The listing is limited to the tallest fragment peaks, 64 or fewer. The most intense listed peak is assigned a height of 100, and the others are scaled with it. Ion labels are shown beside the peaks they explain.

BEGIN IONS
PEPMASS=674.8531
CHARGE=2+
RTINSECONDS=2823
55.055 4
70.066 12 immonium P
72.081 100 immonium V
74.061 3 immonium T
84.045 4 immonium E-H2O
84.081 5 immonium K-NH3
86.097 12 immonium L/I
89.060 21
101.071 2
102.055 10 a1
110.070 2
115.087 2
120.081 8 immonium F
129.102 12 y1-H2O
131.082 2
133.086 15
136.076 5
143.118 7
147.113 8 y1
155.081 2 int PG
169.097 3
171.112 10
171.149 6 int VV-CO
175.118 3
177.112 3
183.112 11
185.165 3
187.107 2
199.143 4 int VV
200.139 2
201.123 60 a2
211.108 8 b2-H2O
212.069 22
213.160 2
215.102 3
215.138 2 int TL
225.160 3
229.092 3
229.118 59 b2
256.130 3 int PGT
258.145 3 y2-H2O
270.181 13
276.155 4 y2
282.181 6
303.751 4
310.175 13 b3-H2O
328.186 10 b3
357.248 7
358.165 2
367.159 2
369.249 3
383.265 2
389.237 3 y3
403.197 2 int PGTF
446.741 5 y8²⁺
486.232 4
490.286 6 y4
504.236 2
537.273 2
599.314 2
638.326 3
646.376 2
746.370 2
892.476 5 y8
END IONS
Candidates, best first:
1. EVVEPGTFTLEK, high
Share of listed intensity explained: 67%; Cleavages seen: 7 of 11; From protein: Dephospho-CoA kinase (coaE, A0ABM9MZ83); Measured neutral mass: 1347.692 Da; Order not fixed by the main ion series: E1-V2, P5-F8
Probable second peptide in the scan: AVVVLTETGYAAR/2 at m/z 675.38, with b2 171.112, y1 175.118, b3 270.181, b4 369.249, y5 537.273, y6 638.326

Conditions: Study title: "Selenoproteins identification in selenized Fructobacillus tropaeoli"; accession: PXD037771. Sample source (organism): Fructobacillus tropaeoli. Sample conditions: strain: CRL 2034; material: cell-free extract; medium: MRSf; time: 24 h growth; extract: size-exclusion chromatography selenium peak fraction, trypsin digest. Cleaved with trypsin. Recorded with HCD fragmentation (instrument: Q Exactive HF).